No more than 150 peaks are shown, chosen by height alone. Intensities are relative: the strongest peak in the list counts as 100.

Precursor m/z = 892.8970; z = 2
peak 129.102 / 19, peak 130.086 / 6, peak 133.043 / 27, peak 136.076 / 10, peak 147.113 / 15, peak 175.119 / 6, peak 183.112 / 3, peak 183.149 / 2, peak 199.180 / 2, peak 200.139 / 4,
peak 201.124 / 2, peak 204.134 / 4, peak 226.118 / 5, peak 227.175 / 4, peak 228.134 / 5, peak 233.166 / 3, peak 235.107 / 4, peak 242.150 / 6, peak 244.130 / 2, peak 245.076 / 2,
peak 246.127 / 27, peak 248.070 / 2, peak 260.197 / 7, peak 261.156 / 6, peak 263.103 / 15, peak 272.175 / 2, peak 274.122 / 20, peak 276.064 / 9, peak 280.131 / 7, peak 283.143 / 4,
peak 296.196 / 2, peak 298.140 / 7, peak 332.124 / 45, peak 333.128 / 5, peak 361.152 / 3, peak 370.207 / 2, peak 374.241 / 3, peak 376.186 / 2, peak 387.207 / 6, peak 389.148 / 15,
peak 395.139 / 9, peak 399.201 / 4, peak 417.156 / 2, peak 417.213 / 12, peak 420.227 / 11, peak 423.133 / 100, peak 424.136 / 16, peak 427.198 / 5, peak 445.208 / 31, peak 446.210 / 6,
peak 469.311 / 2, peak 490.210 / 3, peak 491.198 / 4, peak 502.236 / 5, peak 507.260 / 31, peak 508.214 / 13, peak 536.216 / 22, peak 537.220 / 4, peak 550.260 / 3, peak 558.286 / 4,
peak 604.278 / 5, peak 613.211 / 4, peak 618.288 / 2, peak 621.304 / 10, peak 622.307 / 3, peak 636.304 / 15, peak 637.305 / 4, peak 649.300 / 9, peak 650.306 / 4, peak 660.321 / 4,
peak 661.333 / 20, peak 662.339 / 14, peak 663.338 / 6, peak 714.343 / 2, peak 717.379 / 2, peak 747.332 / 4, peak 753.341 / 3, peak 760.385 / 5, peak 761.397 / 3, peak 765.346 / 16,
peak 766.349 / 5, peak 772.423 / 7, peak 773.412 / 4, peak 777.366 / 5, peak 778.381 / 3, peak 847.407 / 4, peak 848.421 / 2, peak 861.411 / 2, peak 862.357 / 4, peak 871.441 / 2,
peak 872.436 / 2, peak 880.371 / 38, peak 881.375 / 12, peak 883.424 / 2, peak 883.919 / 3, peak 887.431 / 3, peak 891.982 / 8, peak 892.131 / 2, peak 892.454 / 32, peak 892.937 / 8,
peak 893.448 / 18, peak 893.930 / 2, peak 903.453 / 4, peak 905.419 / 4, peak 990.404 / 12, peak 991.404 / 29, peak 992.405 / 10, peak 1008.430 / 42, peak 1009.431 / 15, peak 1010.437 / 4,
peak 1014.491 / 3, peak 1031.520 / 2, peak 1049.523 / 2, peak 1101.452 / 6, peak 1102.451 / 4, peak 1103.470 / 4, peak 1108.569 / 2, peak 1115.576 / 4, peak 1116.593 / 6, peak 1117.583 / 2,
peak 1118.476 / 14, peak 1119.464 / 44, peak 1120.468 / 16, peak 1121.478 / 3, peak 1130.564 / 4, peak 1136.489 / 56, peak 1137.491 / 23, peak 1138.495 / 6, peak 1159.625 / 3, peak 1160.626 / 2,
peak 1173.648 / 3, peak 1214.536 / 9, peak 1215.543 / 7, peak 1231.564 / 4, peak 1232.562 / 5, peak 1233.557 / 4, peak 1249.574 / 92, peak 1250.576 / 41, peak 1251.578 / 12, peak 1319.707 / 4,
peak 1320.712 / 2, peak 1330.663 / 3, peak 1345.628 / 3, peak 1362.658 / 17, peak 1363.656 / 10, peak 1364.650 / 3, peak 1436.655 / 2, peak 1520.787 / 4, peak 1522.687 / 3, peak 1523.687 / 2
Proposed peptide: FDC[Carbamidomethyl]ILQQDEESC[Carbamidomethyl]LK [0.99]
Elemental formula: C74H117N19O28S2
Mass error: +2.1 ppm
Backbone bonds with an ion: 12 of 13
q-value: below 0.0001
Protein match: Transferrin (A0A7M7QMN1)
Residues whose order the peaks leave open: F1-D2
Peak assignments: y1-H2O (129.102); y1-NH3 (130.086); imm. C(cam) (133.043); y1 (147.113); internal IL-CO (199.180); internal IL (227.175); a2 (235.107); internal LQ (242.150); internal DE (245.076); internal C[Carbamidomethyl]I-CO (246.127); internal SC[Carbamidomethyl] (248.070); y2 (260.197); b2 (263.103); internal C[Carbamidomethyl]I (274.122); internal DC[Carbamidomethyl] (276.064); internal SC[Carbamidomethyl]L (361.152); internal LQQ (370.207); internal C[Carbamidomethyl]IL (387.207); internal DC[Carbamidomethyl]I (389.148); a3 (395.139); y3 (420.227); b3 (423.133); b3 isotope (424.136); internal DC[Carbamidomethyl]IL (502.236); y4 (507.260); b4 (536.216); b4 isotope (537.220); y5-H2O (618.288); a5 (621.304); a5 isotope (622.307); y5 (636.304); y5 isotope (637.305); b5 (649.300); b5 isotope (650.306); y6-H2O (747.332); y12-NH3^2+ (753.341); y6 (765.346); y6 isotope (766.349); b6 (777.366); y7-H2O (862.357); y7 (880.371); y7 isotope (881.375); b7 (905.419); y8-NH3 (991.404); y8-NH3 isotope (992.405); y8 (1008.430); y8 isotope (1009.431); y8 2nd isotope (1010.437); y9-H2O (1118.476); y9-NH3 (1119.464); y9-NH3 isotope (1120.468); y9-NH3 2nd isotope (1121.478); y9 (1136.489); y9 isotope (1137.491); y9 2nd isotope (1138.495); y10-H2O (1231.564); y10-H2O isotope (1232.562); y10-H2O 2nd isotope (1233.557); y10 (1249.574); y10 isotope (1250.576); y10 2nd isotope (1251.578); y11-NH3 (1345.628); y11 (1362.658); y11 isotope (1363.656); y11 2nd isotope (1364.650); y12 (1522.687); y12 isotope (1523.687)

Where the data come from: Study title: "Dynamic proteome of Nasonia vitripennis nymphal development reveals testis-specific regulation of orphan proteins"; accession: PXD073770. Source organism: Nasonia vitripennis. The enzyme used for digestion was trypsin. Measurements were performed with Q Exactive HF as the instrument.